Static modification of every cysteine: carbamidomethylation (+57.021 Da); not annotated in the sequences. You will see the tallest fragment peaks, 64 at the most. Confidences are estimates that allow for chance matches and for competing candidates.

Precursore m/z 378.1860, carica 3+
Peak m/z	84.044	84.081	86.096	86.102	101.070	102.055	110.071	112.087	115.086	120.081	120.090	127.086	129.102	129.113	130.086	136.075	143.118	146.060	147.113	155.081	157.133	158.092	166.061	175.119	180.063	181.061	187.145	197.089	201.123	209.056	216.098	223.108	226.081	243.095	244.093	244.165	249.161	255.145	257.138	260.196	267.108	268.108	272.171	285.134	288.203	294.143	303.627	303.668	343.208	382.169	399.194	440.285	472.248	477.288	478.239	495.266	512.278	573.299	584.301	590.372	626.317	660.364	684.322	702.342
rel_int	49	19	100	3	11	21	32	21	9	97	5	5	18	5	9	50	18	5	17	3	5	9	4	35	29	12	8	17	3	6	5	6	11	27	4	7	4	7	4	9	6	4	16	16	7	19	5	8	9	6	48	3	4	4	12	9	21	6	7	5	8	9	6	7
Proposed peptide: QDDQTGDLIK
Conf.: 65%
Competing matches: KRCESAEPR, 5%
Measured neutral mass: 1131.536 Da
Ion assignments, assuming the first: Imm-L/I (86.096), Imm-Q-NH3 (84.044), Imm-K-NH3 (84.081), y1-H2O (129.102), y1 (147.113), b2-H2O (226.081), a1 (101.070), y1-NH3 (130.086), y2 (260.196), y3 2+ (187.145), a2 (216.098), b2 (244.093)

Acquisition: Species in the dataset: Caenorhabditis elegans and Homo sapiens. Enzyme used for proteolysis: trypsin. For these measurements the instrument was Q Exactive HF and fragmentation was done by HCD.